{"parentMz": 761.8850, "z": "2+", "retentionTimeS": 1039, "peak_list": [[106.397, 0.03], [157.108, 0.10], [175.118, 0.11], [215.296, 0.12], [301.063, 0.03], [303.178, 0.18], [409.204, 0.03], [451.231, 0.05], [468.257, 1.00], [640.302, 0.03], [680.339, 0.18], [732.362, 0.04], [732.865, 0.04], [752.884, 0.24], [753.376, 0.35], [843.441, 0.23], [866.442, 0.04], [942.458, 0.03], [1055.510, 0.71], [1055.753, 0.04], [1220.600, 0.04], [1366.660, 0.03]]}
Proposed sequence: RPVDPDVSPQEQR
Chance of being right: 0.99
Also possible: none
Mods: none
Chemical formula: C63H103N21O23
Precursor mass error: +1.2 ppm
Matched intensity: 90%
Protein match: Phosphatidylglycerol--prolipoprotein diacylglyceryl transferase (lgt, Q0RFY2)
Location: 260-272
Protein's organism: Frankia alni
Matched peaks: 175.118 -> y1, 303.178 -> y2, 843.441 -> y7, 1055.510 -> y9, 1366.660 -> y12, 468.257 -> b4, 680.339 -> b6, 866.442 -> b8, 1220.600 -> b11, 157.108 -> y1-H2O, 640.302 -> y5-NH3, 451.231 -> b4-NH3, 752.884 -> p-H2O^2, 753.376 -> p-NH3^2

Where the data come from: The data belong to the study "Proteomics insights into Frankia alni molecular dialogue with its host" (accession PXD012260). In terms of species, the sample is from Frankia alni ACN14a. Recorded for this sample: strain: ACN14a. Proteolysis was carried out with trypsin. The instrument used was Q Exactive.